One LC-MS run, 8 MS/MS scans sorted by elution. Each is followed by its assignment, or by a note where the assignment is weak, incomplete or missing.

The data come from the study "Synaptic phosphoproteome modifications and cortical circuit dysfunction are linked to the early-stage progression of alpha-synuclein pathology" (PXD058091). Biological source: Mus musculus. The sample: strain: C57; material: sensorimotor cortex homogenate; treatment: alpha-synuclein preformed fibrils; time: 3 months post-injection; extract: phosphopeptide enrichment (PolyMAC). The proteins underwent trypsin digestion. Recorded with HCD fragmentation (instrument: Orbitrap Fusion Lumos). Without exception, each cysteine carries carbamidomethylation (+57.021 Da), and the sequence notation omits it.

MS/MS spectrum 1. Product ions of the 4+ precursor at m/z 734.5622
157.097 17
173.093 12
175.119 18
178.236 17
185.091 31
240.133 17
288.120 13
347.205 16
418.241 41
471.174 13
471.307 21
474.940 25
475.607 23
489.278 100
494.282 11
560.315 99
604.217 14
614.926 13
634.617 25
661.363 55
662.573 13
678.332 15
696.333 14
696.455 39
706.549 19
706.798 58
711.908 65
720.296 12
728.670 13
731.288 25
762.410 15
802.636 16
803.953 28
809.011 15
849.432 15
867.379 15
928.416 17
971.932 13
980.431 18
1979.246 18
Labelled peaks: none made
Peptide call: unidentified

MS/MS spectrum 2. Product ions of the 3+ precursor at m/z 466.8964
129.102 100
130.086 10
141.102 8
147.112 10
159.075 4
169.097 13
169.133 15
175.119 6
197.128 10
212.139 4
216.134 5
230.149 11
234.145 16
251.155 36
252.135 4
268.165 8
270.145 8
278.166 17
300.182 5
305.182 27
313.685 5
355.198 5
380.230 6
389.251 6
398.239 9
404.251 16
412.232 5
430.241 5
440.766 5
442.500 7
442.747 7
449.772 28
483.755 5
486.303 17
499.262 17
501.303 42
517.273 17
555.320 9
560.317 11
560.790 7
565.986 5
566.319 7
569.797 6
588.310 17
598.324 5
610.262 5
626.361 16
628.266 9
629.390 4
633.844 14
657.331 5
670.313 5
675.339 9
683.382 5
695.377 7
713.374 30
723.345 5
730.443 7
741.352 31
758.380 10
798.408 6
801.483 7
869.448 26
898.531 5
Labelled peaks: 175.119 = y_1 +R; 389.251 = y_3 +TL; 486.303 = y_4 +P; 430.241 = b_4; 517.273 = b_5 +S; 588.310 = b_6 +A; 675.339 = b_7 +S; 555.320 = y_5-H3PO4; 278.166 = y_5-H3PO4++; 626.361 = y_6-H3PO4; 313.685 = y_6-H3PO4++; 412.232 = b_4-H2O; 499.262 = b_5-H2O; 657.331 = b_7-H2O; 560.317 = a_6
Peptide call: RTATSASAS(ph)PTLR [99%]
Modifications: phosphorylation on S9
Chemical formula: C53H96N19O23P

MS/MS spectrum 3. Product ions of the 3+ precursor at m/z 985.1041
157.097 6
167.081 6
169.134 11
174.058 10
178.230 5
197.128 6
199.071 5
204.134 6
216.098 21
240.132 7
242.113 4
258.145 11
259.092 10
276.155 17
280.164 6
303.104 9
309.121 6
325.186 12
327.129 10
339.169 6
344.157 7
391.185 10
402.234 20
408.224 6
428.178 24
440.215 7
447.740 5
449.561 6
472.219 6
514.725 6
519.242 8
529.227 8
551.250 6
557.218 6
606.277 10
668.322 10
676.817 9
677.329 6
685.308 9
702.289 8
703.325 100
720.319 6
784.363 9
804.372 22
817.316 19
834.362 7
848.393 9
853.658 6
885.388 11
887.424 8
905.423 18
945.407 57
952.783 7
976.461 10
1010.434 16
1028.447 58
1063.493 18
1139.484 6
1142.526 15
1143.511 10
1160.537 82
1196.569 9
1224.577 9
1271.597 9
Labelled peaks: 276.155 = y_2 +EK; 391.185 = y_3 +D; 519.242 = y_5 +GA; 606.277 = y_6 +S; 703.325 = y_7 +P; 804.372 = y_8 +T; 905.423 = y_9 +T; 976.461 = y_10 +A; 1063.493 = y_11 +S; 1160.537 = y_12 +P; 174.058 = b_1 +(ac)-M; 303.104 = b_2 +E; 702.289 = b_6; 817.316 = b_7 +D; 945.407 = b_8 +K; 258.145 = y_2-H2O; 685.308 = y_7-H2O; 887.424 = y_9-H2O; 1142.526 = y_12-H2O; 1143.511 = y_12-NH3; 1271.597 = y_13-NH3; 1028.447 = b_9-H3PO4; 514.725 = b_9-H3PO4++; 1224.577 = b_11-H3PO4; 676.817 = b_12-H3PO4++; 784.363 = b_14-H3PO4++; 848.393 = b_15-H3PO4++; 169.134 = int. PV-CO; 197.128 = int. PV; 216.098 = int. QS; 242.113 = int. PSG; 259.092 = int. EE; 325.186 = int. PVQ; 344.157 = int. QSQ; 428.178 = int. PSGAD; 472.219 = int. QSQQ; 557.218 = int. PSGADE
Peptide call: (ac)-MEEGGRDKT(ph)PVQSQQPSATTPSGADEK [99%]
Modifications: acetylation on the N-terminus and phosphorylation on T9
Chemical formula: C116H190N35O51PS

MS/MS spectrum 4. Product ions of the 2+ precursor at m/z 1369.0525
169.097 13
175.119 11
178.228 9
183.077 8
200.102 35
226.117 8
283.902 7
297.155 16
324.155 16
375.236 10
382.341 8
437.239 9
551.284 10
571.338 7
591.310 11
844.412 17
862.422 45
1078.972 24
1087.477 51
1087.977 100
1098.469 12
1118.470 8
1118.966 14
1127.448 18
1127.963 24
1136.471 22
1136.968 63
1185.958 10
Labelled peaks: 175.119 = y_1 +R; 375.236 = y_3 +TV; 591.310 = y_5 +SE; 862.422 = y_8 +PSS; 200.102 = b_2 +AQ; 297.155 = b_3 +P; 844.412 = y_8-H2O; 1136.471 = y_20-H3PO4++; 183.077 = b_2-NH3; 324.155 = int. PPE; 437.239 = int. PPEL; 551.284 = int. PPELN
Peptide call: AQPAPPELNSES(ph)EDYS(ph)PSSSETVR [30%] / AQPAPPELNS(ph)ESEDYS(ph)PSSSETVR [25%] / AQPAPPELNSESEDY(ph)S(ph)PSSSETVR [20%]
The peaks do not settle the modification site.

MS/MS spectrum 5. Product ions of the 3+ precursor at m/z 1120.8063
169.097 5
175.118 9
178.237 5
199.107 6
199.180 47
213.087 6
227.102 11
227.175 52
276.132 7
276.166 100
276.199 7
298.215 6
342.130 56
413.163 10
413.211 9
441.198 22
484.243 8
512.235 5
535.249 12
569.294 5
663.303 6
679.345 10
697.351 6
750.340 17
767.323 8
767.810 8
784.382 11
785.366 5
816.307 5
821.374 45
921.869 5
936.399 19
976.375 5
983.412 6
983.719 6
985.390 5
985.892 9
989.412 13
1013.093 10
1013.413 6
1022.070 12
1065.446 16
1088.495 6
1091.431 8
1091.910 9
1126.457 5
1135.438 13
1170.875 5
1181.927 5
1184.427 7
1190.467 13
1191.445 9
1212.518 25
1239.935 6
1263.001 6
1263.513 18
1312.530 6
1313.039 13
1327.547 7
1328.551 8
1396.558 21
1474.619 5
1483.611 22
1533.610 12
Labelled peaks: 175.118 = y_1 +R; 276.166 = y_2 +T; 535.249 = y_5 +GSD; 663.303 = y_6 +Q; 750.340 = y_7 +S; 821.374 = y_8 +A; 936.399 = y_9 +D; 1065.446 = y_10 +E; 1212.518 = y_11 +F; 1327.547 = y_12 +D; 816.307 = y_14++ +HS(ph); 227.175 = b_2 +LL; 298.215 = b_3 +A; 1396.558 = y_13-H3PO4; 1533.610 = y_14-H3PO4; 767.323 = y_14-H3PO4++; 985.390 = y_17-H3PO4++; 1091.431 = y_19-H3PO4++; 1263.001 = y_22-H3PO4++; 1312.530 = y_23-H3PO4++; 199.180 = a_2; 169.097 = int. AP; 199.107 = int. PE-CO; 213.087 = int. PD; 227.102 = int. PE; 342.130 = int. PED; 441.198 = int. PEDV; 569.294 = int. PEDVK; 697.351 = int. PEDVKQ; 985.892 = y_17-H3PO4++ isotope; 1313.039 = y_23-H3PO4++ isotope; 1328.551 = y_12 isotope
Peptide call: LLAPEDVKQSPDEFCHS(ph)DFEDASQGSDTR [99%]
Modifications: phosphorylation on S17
Chemical formula: C137H207N38O57PS

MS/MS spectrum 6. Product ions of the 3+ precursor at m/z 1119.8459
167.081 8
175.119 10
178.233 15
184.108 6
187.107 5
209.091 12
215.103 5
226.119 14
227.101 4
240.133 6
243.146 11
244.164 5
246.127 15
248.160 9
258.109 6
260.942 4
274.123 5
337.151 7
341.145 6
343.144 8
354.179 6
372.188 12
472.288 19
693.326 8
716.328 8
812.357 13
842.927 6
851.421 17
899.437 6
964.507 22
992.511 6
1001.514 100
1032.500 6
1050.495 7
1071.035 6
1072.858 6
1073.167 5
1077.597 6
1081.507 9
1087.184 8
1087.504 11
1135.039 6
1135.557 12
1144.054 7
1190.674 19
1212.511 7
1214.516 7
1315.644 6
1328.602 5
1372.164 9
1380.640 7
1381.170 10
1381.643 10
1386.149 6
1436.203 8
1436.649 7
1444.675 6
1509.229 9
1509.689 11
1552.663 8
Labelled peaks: 175.119 = y_1 +R; 472.288 = y_4 +PVT; 851.421 = y_7 +SYE; 964.507 = y_8 +L; 1077.597 = y_9 +I; 1190.674 = y_10 +L; 1001.514 = y_17++; 1386.149 = y_23++; 243.146 = b_2 +NK; 372.188 = b_3 +E; 716.328 = b_6 +QSE; 992.511 = y_17-H2O++; 1144.054 = y_20-H3PO4++; 1380.640 = y_24-H3PO4++; 1444.675 = y_25-H3PO4++; 1509.229 = y_26-H3PO4++; 226.119 = b_2-NH3; 354.179 = b_3-H2O; 1087.184 = precursor-H3PO4+++; 209.091 = int. PE-H2O; 227.101 = int. PE; 258.109 = int. EQ
Peptide call: NKEQSEQETS(ph)DPERGQEDLILSYEPVTR [50%] / NKEQSEQET(ph)SDPERGQEDLILSYEPVTR [35%]
The peaks do not settle the modification site.

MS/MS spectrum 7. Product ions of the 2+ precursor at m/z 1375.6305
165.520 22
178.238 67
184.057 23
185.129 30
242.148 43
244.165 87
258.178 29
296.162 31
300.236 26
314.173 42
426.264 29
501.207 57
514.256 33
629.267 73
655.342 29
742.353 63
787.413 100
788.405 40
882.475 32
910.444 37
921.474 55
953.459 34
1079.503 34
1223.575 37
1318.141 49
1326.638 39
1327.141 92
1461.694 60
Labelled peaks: 244.165 = y_2 +PK; 185.129 = b_2 +AL; 314.173 = b_3 +E; 514.256 = b_5 +AE; 742.353 = b_7 +LD; 426.264 = y_4-H3PO4; 655.342 = y_6-H3PO4; 882.475 = y_8-H3PO4; 1461.694 = y_13-H3PO4; 296.162 = b_3-H2O; 1326.638 = precursor-H3PO4++; 1327.141 = precursor-H3PO4++ isotope
Peptide call: ALEAELDAQHLSETFDNIDNLS(ph)PK [90%]
Modifications: phosphorylation on S22
Chemical formula: C115H181N30O46P

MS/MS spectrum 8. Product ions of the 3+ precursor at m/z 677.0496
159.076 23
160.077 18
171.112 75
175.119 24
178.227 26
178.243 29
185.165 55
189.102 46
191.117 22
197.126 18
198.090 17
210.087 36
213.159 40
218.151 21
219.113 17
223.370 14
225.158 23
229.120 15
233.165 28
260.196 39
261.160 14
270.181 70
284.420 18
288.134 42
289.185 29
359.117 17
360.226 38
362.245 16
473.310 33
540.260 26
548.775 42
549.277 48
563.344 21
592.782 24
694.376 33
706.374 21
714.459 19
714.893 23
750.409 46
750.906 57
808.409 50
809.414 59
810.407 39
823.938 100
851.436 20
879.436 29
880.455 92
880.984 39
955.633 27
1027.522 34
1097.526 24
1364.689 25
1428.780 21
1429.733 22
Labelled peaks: 218.151 = y_2 +AK; 289.185 = y_3 +A; 360.226 = y_4 +A; 473.310 = y_5 +L; 714.459 = y_7 +QI; 955.633 = y_9 +IK; 1428.780 = y_13; 714.893 = y_13++; 750.409 = y_14++ +A; 823.938 = y_15++ +F; 171.112 = b_2 +AV; 270.181 = b_3 +V; 706.374 = y_13-NH3++; 750.906 = y_14++ isotope
Peptide call: AVVIFANDEDIKQILAAAK [99%]
Modifications: none
Chemical formula: C92H153N23O28